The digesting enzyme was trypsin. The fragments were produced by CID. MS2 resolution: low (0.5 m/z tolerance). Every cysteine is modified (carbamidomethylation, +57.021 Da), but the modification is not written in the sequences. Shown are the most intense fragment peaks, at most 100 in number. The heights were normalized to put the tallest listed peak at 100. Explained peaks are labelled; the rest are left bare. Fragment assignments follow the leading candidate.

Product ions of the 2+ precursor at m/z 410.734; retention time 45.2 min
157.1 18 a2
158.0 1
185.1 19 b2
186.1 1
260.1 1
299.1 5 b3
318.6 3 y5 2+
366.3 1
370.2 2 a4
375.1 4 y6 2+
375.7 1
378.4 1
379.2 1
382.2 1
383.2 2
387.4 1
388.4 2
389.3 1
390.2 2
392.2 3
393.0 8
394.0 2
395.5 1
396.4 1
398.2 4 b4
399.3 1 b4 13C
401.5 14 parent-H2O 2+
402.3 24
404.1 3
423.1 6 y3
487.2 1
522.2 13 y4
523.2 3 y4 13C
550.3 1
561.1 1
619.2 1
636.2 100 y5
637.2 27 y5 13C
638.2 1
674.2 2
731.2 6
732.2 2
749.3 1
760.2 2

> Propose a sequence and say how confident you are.
ALNVM[Dioxidation]LK
Probability: 90%

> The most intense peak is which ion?
mz=636.2; ion=y5; description=the last 5 residues (NVMLK), charge 1+

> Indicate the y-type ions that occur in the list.
y3, y4, y5 and y6.